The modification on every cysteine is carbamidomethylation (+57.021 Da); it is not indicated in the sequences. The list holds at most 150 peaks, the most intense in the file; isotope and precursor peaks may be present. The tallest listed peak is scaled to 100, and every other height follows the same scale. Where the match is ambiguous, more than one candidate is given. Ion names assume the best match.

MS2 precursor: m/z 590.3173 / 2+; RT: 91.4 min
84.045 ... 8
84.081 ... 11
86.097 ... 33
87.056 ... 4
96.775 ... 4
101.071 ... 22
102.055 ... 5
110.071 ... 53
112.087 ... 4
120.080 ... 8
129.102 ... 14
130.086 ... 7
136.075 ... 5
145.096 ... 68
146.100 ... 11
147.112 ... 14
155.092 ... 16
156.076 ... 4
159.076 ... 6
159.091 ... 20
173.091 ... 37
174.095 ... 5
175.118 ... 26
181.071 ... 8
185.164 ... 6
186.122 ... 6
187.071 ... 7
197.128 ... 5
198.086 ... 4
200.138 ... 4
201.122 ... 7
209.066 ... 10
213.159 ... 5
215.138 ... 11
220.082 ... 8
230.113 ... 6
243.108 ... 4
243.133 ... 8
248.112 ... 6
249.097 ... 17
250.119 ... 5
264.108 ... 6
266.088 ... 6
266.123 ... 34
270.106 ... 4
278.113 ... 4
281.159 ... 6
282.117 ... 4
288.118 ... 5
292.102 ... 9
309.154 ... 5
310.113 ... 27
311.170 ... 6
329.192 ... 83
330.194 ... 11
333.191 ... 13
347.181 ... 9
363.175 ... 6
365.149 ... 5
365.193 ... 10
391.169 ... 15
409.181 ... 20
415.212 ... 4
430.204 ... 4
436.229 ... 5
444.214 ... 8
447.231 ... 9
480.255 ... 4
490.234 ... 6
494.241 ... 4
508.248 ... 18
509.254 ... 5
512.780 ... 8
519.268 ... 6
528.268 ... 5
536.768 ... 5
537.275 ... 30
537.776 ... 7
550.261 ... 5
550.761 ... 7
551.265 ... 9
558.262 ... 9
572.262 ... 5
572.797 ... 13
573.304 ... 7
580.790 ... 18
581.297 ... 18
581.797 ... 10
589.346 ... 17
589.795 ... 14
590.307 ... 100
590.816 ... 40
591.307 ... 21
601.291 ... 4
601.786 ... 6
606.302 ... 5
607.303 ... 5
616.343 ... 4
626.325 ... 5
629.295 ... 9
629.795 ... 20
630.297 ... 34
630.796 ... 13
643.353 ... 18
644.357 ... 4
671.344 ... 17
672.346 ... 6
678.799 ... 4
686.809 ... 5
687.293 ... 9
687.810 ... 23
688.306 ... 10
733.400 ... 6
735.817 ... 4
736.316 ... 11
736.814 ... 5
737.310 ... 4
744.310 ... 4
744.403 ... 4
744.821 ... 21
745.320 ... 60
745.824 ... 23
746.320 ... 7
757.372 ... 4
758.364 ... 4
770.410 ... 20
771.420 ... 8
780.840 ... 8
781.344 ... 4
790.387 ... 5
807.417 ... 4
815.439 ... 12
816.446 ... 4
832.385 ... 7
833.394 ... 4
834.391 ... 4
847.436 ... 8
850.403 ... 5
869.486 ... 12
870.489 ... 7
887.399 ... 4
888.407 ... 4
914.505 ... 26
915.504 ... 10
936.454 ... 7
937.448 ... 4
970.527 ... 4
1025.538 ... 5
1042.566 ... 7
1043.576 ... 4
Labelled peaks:
mz,ion
147.112,y1
333.191,y2
447.231,y3
643.353,y5
744.403,y6
815.439,y7
914.505,y8
1042.566,y9
266.123,b2
365.193,b3
436.229,b4
537.275,b5
733.400,b7
847.436,b8
129.102,y1-18
130.086,y1-17
430.204,y3-17
626.325,y5-17
1025.538,y9-17
512.780,y9-18^2+
248.112,b2-18
249.097,b2-17
347.181,b3-18
519.268,b5-18
309.154,b6-17^2+
415.212,b8-18^2+
311.170,PVN internal
84.045,immonium Q-17
84.081,immonium K-17
87.056,immonium N
101.071,immonium Q
110.071,immonium H
159.091,immonium W
644.357,y5 isotope
816.446,y7 isotope
915.504,y8 isotope
1043.576,y9 isotope
Candidate: HQVATPVNWK, near certain, 99%
Elemental formula: C54H82N16O14 | Monoisotopic mass: 1178.6196 Da | Share of listed intensity explained: 24% | Cleavages seen: 8 of 9 | Peptide ends: one end was not made by the enzyme | Order taken from the database: P6-V7

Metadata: Protease used: trypsin. MS instrument: Q Exactive | fragmentation: HCD.